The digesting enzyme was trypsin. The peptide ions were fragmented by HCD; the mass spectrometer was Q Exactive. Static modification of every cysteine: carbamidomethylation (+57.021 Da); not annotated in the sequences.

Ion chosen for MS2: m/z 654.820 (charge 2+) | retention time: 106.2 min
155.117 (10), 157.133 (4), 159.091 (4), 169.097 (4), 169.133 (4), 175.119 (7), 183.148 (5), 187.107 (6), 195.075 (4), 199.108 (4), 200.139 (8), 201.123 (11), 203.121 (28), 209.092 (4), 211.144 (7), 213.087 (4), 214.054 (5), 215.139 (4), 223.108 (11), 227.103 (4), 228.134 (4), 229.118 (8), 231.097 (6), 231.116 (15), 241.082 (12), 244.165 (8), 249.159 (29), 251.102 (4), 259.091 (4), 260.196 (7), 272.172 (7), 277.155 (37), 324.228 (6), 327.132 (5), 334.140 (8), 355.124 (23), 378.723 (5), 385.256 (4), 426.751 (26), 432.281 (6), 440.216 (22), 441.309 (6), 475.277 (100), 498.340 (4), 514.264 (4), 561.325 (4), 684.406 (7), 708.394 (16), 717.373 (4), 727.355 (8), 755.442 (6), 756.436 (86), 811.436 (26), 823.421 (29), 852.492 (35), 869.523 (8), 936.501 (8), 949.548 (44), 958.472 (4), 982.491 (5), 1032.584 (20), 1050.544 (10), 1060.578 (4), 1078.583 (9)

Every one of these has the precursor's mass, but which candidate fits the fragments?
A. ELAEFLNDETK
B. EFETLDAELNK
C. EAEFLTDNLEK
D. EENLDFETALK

The answer is D. Matching the b and y ions to the spectrum gives 0 for A, 0 for B, 0 for C and 8 for D.

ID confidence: firm
Interpreted peaks: 823.421 is y7, 355.124 is b3-18, 708.394 is y6, 241.082 is b2-18, 1050.544 is y9, 936.501 is y8, 260.196 is y2, 432.281 is y4, 231.097 is a2, 561.325 is y5, 259.091 is b2